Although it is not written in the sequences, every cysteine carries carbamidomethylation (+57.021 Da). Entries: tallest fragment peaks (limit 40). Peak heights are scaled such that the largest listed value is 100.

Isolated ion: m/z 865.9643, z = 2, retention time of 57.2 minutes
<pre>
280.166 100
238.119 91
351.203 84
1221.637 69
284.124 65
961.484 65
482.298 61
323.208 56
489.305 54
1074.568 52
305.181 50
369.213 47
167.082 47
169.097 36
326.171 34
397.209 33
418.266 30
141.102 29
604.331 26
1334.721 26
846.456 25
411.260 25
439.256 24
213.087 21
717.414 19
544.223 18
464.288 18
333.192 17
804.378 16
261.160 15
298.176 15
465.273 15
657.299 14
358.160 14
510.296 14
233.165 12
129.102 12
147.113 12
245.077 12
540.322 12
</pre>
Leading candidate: [Acetyl]-APSIVFIDEIDAIGTK - 75%; or [Acetyl]-APSVIFIDEIDAIGTK - 20%
Precursor neutral mass: 1729.914 Da
Interpreted peaks (first sequence): {"147.113": "y1", "305.181": "y3", "418.266": "y4", "489.305": "y5", "604.331": "y6", "717.414": "y7", "846.456": "y8", "961.484": "y9", "1074.568": "y10", "1221.637": "y11", "510.296": "b5", "129.102": "y1-H2O", "482.298": "a5", "280.166": "int PSI-H2O", "298.176": "int PSI", "358.160": "int IDE"}

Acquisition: Material from Homo sapiens was analysed. Fragmentation was carried out by HCD.